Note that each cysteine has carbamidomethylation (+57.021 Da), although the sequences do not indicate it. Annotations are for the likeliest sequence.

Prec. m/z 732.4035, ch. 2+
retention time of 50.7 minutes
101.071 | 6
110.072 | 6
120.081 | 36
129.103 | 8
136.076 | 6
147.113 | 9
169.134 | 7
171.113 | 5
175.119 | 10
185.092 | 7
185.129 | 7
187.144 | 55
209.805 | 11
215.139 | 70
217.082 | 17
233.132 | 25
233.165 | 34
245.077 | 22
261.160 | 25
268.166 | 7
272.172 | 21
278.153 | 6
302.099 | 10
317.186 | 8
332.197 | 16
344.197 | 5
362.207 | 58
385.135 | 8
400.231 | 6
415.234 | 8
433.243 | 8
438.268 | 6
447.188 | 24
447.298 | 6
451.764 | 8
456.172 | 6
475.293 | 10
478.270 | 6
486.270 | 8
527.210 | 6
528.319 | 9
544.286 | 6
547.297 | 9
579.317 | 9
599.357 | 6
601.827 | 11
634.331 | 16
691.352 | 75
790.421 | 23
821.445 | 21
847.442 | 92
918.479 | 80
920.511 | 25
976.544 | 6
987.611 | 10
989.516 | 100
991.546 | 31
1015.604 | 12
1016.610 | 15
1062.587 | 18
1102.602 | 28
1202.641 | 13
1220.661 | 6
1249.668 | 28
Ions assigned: y10+ = 989.516, y8+ = 847.442, y9+ = 918.479, y6+ = 691.352, b2+ = 215.139, b3+ = 362.207, a2+ = 187.144, immonium F = 120.081, internal IF-CO = 233.165, y11+ = 1102.602, y12+ = 1249.668, internal IF = 261.160, y7+ = 790.421, y2+ = 272.172, y5+ = 634.331, internal FIA = 332.197, y1+ = 175.119, b4+ = 475.293, b5-H2O+ = 528.319, y4+ = 547.297, internal IA = 185.129, y3+ = 400.231, immonium Q = 101.071, a4+ = 447.298, b6-H2O+ = 599.357, b3-H2O+ = 344.197
Peptide call: TIFIAAGVGSFQPR (0.99)
Molecular formula: C68H106N18O18 | Mass error: -0.5 ppm | Bonds covered: 12 of 13 | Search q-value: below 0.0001 | Precursor neutral mass: 1462.792 Da
Further peaks fit a co-eluting peptide: DEGTAAVEITSIMK (2+), giving y1+ = 147.113, b2+ = 245.077, y2+ = 278.153, b3+ = 302.099, y4+ = 478.270, y5+ = 579.317, y7+ = 821.445, y8+ = 920.511, y9+ = 991.546, y10+ = 1062.587, y12+ = 1220.661

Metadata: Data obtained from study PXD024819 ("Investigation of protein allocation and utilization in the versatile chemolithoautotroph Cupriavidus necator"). This one is from Cupriavidus necator H16. Protease: trypsin. The mass spectrometer used was Q Exactive HF, with HCD as the fragmentation method.